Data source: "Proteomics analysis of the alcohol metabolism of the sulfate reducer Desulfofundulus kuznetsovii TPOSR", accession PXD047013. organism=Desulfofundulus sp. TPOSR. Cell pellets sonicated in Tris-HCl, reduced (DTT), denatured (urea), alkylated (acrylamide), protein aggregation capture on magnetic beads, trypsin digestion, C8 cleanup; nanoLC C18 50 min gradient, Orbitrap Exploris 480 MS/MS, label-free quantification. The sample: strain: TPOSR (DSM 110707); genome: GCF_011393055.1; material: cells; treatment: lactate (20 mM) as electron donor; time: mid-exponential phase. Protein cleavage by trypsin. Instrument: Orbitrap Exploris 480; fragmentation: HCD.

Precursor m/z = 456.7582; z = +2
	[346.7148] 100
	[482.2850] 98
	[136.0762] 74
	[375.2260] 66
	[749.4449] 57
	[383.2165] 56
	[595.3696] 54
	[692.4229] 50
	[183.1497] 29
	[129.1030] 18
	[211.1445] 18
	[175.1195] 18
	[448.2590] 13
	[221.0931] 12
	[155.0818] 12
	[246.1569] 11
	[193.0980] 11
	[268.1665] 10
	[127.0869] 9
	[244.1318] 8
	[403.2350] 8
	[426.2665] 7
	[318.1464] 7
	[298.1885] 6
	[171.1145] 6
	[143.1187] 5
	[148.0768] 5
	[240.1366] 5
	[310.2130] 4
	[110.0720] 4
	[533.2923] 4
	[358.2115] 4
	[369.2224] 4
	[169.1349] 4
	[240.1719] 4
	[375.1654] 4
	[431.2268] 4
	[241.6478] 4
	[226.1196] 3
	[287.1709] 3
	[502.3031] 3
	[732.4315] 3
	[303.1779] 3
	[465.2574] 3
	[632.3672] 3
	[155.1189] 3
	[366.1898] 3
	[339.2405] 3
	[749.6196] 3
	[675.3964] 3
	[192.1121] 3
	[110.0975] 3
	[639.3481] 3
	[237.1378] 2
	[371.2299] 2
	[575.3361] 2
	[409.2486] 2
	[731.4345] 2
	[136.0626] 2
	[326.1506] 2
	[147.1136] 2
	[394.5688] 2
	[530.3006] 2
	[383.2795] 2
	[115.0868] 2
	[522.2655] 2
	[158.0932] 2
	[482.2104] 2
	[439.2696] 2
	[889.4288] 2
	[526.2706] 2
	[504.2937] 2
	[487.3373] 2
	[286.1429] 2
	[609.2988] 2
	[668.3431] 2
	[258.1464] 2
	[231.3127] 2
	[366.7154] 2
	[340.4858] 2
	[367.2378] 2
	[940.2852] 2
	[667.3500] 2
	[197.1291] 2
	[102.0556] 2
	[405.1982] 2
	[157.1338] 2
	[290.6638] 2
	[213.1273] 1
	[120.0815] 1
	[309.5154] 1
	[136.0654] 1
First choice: YGPLVHAR
Estimated confidence: very strong, 99%
Mods: none | Molecular formula: C42H65N13O10 | Calculated monoisotopic mass: 911.4977 Da | Intensity explained: 80% | Backbone bonds with an ion: 7 of 7 | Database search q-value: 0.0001 | Measured neutral mass: 911.502 Da
Fragment assignments: imm. H (110.0720), internal-GP-CO (127.0869), imm. Y (136.0762), internal-GP (155.0818), y1-NH3+ (158.0932), y1+ (175.1195), internal-PL-CO (183.1497), a2+ (193.0980), internal-PL (211.1445), b2+ (221.0931), internal-VH (237.1378), y4++ (241.6478), y2+ (246.1569), internal-GPL (268.1665), y5++ (298.1885), internal-PLV (310.2130), b3+ (318.1464), y6++ (346.7148), y3-NH3+ (366.1898), y7-NH3++ (366.7154), internal-GPLV (367.2378), y7++ (375.2260), y3+ (383.2165), a4+ (403.2350), b4+ (431.2268), y4-NH3+ (465.2574), y4+ (482.2850), a5+ (502.3031), b5+ (530.3006), y5+ (595.3696), y6-NH3+ (675.3964), y6+ (692.4229), y7+ (749.4449)
Probable co-eluting peptide: TSHITVVVKEKE, charge 3, m/z 457.26; its peaks: y3+ (405.1982), y4+ (533.2923), y5+ (632.3672), b6+ (639.3481), y6+ (731.4345)